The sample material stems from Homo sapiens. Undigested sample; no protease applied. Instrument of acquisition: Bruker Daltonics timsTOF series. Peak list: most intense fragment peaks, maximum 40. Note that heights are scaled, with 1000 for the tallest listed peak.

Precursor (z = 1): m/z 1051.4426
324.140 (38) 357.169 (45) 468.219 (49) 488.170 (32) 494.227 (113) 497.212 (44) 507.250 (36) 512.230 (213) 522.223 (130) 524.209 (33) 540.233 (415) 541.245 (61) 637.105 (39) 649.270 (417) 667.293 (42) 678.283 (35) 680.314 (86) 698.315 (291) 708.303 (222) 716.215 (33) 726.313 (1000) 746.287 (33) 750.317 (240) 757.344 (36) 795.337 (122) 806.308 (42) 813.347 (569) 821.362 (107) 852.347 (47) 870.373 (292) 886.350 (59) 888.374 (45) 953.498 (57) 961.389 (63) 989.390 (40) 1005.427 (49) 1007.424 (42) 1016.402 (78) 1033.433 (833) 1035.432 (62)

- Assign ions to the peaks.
  324.14 → HW internal
512.23 → THWS internal
522.22 → b5-H2O
540.23 → b5
541.25 → b5 M+1
649.27 → y5
698.32 → a6
708.30 → b6-H2O
726.31 → b6
750.32 → y6
795.34 → b7-H2O
813.35 → b7
821.36 → y7
852.35 → b8-H2O
870.37 → b8
1033.43 → precursor-H2O

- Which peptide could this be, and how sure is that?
  ETATHWSGY 99%

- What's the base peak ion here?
  Assignment for m/z 726.313: b6, i.e. the first 6 residues (ETATHW), charge 1+.